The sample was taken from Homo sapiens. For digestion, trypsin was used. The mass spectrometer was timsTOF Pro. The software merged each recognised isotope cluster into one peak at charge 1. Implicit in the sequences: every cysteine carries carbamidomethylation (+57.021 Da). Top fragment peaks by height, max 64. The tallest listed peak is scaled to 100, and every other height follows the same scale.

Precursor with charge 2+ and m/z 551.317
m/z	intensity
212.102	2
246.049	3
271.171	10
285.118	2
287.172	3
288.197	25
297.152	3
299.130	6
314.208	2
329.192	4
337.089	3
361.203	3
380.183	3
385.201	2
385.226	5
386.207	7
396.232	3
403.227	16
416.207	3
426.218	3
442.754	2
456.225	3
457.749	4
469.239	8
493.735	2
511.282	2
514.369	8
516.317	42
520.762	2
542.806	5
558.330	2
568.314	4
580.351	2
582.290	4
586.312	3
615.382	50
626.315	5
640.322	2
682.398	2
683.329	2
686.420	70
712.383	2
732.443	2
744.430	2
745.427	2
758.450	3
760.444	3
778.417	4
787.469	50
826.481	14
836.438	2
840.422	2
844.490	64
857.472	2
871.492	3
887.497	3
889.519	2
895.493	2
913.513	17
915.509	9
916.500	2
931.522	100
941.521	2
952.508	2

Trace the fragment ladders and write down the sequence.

The precursor m/z of 551.317 at charge 2+ translates to a neutral mass of 1100.619 Da.

y ions, from the C-terminus, starting at water plus a proton (19.018):
y2 288.197: +269.179 = a gap that fits L/I + R (order open)
y3 403.227: +115.030 = D
y4 516.317: +113.090 = L/I
y5 615.382: +99.065 = V
y6 686.420: +71.038 = A
y7 787.469: +101.049 = T
y8 844.490: +57.021 = G
y9 931.522: +87.032 = S
Last y ion to whole peptide (MH+): 170.10 = a gap that fits A + V, or G + L/I (order open)

b ladder, starting at 1.007 for a proton, read from the N-terminus:
b? 416.207: +415.200 = an unread stretch
b? 586.312: +170.105 = a gap that fits A + V, or G + L/I (order open)

These steps get as far as (170.10 Da)SGTAVLD(269.179 Da), leaving the gaps open. Each L may be isoleucine.

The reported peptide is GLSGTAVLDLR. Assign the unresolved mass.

The gap of 170.10 is GL, calculated 170.106.
The gap of 269.179 is LR, calculated 269.185.
The whole peptide comes to 1100.619 Da, against 1100.619 measured.

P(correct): 99%
Marked peaks: 271.171 (y2-NH3); 288.197 (y2); 297.152 (b4-H2O); 385.226 (y3-H2O); 386.207 (y3-NH3); 403.227 (y3); 416.207 (b5); 457.749 (y9-NH3^2); 469.239 (b6-H2O); 516.317 (y4); 542.806 (prec-NH3^2); 568.314 (b7-H2O); 586.312 (b7); 615.382 (y5); 686.420 (y6); 787.469 (y7); 826.481 (y8-H2O); 844.490 (y8); 913.513 (y9-H2O); 931.522 (y9)